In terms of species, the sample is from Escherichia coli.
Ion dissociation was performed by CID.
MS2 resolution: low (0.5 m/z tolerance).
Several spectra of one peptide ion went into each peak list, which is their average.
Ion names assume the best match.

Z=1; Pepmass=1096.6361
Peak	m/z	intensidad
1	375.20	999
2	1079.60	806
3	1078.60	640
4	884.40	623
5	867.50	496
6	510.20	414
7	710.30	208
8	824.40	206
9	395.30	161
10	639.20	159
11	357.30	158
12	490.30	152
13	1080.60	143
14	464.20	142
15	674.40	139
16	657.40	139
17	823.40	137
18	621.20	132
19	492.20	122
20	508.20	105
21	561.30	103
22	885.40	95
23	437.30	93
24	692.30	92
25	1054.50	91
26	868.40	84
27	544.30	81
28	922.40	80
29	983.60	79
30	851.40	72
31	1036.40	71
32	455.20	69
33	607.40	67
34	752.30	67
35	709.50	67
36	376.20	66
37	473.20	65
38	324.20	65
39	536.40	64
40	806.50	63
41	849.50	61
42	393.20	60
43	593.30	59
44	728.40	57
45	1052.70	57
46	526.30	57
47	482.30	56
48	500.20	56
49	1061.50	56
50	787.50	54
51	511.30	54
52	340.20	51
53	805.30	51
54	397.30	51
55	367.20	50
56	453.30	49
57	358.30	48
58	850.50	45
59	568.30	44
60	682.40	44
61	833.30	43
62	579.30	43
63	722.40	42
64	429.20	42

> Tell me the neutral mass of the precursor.
1095.629 Da [(m/z − 1.00728) × 1].

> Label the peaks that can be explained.
357.30: y3-H2O; 358.30: y3-H2O M+1; 375.20: y3; 376.20: y3 M+1; 490.30: y4; 544.30: y5-NH3; 561.30: y5; 657.40: y6-NH3; 674.40: y6; 787.50: y7; 867.50: y8-NH3; 868.40: y8-NH3 M+1; 884.40: y8; 885.40: y8 M+1; 983.60: y9; 1078.60: prec-H2O; 1079.60: prec-NH3

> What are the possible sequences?
LVPIIADEAR
Est. probability: 0.99